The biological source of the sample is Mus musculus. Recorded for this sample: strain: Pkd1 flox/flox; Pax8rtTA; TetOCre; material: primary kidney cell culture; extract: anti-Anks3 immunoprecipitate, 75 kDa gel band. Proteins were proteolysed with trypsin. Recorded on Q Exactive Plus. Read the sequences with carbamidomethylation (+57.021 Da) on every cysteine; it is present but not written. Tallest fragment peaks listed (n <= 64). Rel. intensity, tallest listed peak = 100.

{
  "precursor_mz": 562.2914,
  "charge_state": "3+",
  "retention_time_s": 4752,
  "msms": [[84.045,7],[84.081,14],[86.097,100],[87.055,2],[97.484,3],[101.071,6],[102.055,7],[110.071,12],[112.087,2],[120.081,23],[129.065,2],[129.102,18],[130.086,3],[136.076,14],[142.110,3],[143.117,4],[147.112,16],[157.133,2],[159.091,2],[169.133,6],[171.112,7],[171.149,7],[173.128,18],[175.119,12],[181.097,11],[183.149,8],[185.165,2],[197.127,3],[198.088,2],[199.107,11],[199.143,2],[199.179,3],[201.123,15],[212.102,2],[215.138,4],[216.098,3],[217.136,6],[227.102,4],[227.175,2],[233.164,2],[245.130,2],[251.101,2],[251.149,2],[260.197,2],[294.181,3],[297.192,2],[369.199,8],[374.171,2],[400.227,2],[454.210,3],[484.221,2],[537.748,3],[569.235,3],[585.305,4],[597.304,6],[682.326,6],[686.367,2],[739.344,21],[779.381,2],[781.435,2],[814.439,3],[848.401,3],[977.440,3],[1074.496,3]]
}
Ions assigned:
* 84.045 = immonium E-H2O
* 84.081 = immonium K-NH3
* 86.097 = immonium L/I
* 101.071 = immonium Q
* 102.055 = immonium E
* 129.102 = y_1-H2O+
* 130.086 = y_1-NH3+
* 147.112 = y_1+
* 173.128 = a_2+
* 201.123 = b_2+
* 537.748 = y_9++
* 848.401 = y_7+
* 977.440 = y_8+
* 1074.496 = y_9+
Call: TVLPTVPESQEEEVK
Confidence: fairly high
Also possible: nothing close
Mass error: -2.6 ppm
Bond coverage: 5 of 14
Observed mass: 1683.852 Da